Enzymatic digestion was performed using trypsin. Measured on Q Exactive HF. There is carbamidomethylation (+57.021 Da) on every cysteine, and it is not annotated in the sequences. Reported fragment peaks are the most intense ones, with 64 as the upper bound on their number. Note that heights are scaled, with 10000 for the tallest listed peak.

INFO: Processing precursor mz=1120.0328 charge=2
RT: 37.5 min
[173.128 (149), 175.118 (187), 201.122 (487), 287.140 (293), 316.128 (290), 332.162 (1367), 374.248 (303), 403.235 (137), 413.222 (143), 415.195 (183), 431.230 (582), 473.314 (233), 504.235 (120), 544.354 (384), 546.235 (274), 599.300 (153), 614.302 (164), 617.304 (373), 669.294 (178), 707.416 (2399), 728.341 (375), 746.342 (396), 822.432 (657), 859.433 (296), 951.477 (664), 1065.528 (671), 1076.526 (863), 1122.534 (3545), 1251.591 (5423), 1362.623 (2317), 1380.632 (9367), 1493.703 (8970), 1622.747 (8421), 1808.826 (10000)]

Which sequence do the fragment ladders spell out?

Precursor m/z 1120.0328 at 2+ works out to 2238.051 Da neutral mass.

y series read C-terminus first; origin at water plus a proton (19.018):
y1 175.118: +156.100 = R
y3 374.248: +199.130 = possibly A + K (order not shown)
y4 473.314: +99.066 = V
y5 544.354: +71.040 = A
y6 707.416: +163.062 = Y
y7 822.432: +115.016 = D
y8 951.477: +129.045 = E
y9 1065.528: +114.051 = N
y10 1122.534: +57.006 = G
y11 1251.591: +129.057 = E
y12 1380.632: +129.041 = E
y13 1493.703: +113.071 = L/I
y14 1622.747: +129.044 = E
y15 1808.826: +186.079 = W
Subtract the last y ion from the whole peptide (MH+): 430.23 = an unread stretch

In the b series, reading runs from the N-terminus and begins at a proton (1.007):
b2 201.122: +200.115 = possibly L/I + S, or T + V (order not shown)
b3 332.162: +131.040 = M
b4 431.230: +99.068 = V
b5 617.304: +186.074 = W
b6 746.342: +129.038 = E
b7 859.433: +113.091 = L/I

So far the sequence reads {200.115}MVWELEEGNEDYAV{199.130}R, with masses in place of the unread parts. L = Leu or Ile.

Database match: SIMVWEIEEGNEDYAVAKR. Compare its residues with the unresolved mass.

200.115: SI, 200.116 by calculation
199.130: AK, 199.132 by calculation
Calculated mass 2238.063 Da; observed 2238.051 Da.

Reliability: 99%
Explained peaks: 173.13 a2 | 175.12 y1 | 201.12 b2 | 316.13 internal WE | 332.16 b3 | 374.25 y3 | 403.24 a4 | 413.22 b4-H2O | 415.20 internal VWE | 431.23 b4 | 473.31 y4 | 544.35 y5 | 546.24 internal MVWE | 599.30 b5-H2O | 617.30 b5 | 707.42 y6 | 728.34 b6-H2O | 746.34 b6 | 822.43 y7 | 859.43 b7 | 951.48 y8 | 1065.53 y9 | 1076.53 y18++ | 1122.53 y10 | 1251.59 y11 | 1362.62 y12-H2O | 1380.63 y12 | 1493.70 y13 | 1622.75 y14 | 1808.83 y15